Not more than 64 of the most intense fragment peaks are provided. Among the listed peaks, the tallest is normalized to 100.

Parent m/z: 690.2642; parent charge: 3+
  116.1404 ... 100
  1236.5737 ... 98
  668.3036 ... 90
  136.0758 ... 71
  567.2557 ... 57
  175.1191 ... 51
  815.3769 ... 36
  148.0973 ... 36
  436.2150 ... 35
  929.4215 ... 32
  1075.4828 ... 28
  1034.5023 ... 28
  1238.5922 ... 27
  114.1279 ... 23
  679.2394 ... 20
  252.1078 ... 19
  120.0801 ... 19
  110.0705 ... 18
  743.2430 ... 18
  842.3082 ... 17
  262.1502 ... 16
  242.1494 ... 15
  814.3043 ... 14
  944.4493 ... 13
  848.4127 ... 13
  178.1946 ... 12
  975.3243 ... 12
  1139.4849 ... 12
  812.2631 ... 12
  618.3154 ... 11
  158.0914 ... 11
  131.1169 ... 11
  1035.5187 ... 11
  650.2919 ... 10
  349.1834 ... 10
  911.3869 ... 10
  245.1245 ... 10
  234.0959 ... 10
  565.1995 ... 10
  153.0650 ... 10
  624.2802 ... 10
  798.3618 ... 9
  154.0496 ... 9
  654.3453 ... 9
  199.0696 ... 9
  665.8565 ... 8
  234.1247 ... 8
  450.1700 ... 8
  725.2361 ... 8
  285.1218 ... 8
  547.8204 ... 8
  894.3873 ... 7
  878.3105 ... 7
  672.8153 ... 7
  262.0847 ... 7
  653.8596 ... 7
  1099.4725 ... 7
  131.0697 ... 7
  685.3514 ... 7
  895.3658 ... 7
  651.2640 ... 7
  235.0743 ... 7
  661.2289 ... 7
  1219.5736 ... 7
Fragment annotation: 175.1191 y1 +R, 262.1502 y2 +S, 349.1834 y3 +S, 436.2150 y4 +S, 567.2557 y5 +M, 668.3036 y6 +T, 815.3769 y7 +F, 929.4215 y8 +N, 252.1078 b3 +GGH, 743.2430 b8, 158.0914 y1-NH3, 245.1245 y2-NH3, 650.2919 y6-H2O, 234.0959 b3-H2O, 450.1700 b5-CH4SO, 565.1995 b6-CH4SO, 679.2394 b8-CH4SO, 725.2361 b8-H2O, 842.3082 b9-CH4SO, 975.3243 b10-H2O, 235.0743 int SM[+15.9949], 262.0847 int M[+15.9949]N, 110.0705 imm(H), 120.0801 imm(F), 136.0758 imm(Y)
Best hit: GGHM[+15.9949]DDGGYSM[+15.9949]NFTMSSSR [99%]
PTMs: oxidation on M4 and oxidation on M11; Molecular formula: C81H121N25O33S3; Precursor error: -0.6 ppm; Backbone bonds with an ion: 10 of 18; Protein: RNA-binding motif protein, X chromosome (Rbmx, Q9WV02); Residues: 126-144; Protein's organism: Mus musculus; Precursor neutral mass: 2067.771 Da

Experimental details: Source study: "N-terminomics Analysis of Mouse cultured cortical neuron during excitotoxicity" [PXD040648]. The sample material stems from Mus musculus. The sample: strain: C57BL/6; material: primary cortical neurons (embryonic, 7 days in vitro); medium: neurobasal medium with B27; extract: N-terminal peptide enrichment (TAILS); fraction: fraction 1. Proteolytic enzyme: trypsin. Spectra from LTQ Orbitrap, fragmentation method HCD.